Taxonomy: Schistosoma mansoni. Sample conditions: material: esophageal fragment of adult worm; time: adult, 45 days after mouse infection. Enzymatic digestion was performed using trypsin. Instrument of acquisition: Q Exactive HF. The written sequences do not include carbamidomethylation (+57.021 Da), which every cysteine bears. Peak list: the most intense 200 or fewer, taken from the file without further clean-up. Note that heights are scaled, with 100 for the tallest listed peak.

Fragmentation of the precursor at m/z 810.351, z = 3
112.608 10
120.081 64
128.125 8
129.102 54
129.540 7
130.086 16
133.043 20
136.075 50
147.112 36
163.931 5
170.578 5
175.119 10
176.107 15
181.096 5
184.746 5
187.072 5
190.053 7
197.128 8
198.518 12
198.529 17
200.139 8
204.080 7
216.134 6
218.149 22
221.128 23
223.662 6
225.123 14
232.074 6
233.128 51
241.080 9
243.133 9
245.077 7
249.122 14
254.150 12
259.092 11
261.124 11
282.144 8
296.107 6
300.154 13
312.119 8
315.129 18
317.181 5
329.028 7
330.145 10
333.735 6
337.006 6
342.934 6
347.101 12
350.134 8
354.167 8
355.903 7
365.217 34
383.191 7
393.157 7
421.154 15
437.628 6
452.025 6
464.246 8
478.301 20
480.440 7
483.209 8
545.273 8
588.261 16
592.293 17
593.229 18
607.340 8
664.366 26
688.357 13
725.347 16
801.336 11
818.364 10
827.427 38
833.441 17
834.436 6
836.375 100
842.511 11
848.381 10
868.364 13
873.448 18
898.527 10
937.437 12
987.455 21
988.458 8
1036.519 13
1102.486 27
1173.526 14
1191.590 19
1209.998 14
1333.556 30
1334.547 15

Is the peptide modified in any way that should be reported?
No modifications to list.

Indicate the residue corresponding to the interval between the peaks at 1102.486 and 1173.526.
The step is 71.040; alanine (A) has residue mass 71.037 and matches it.

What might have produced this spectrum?
1. FTSKDEQPYCADCYGELFAK (confidence 99%)

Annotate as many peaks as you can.
- 147.112: y1
- 218.149: y2
- 365.217: y3
- 478.301: y4
- 607.340: y5
- 664.366: y6
- 827.427: y7
- 987.455: y8
- 1102.486: y9
- 1173.526: y10
- 1333.556: y11
- 249.122: b2
- 464.246: b4
- 836.375: b7
- 129.102: y1-H2O
- 130.086: y1-NH3
- 200.139: y2-H2O
- 818.364: b7-H2O
- 221.128: a2
- 187.072: internal AD
- 204.080: internal CA-CO
- 216.134: internal SK
- 225.123: internal EL-H2O
- 232.074: internal CA
- 233.128: internal PY-CO
- 243.133: internal EL
- 245.077: internal DE
- 261.124: internal PY
- 282.144: internal GEL-H2O
- 300.154: internal GEL
- 317.181: internal TSK
- 347.101: internal CAD
- 350.134: internal YGE
- 421.154: internal PYC
- 120.081: F immonium
- 133.043: C(cam) immonium
- 136.075: Y immonium
- 988.458: y8 iso1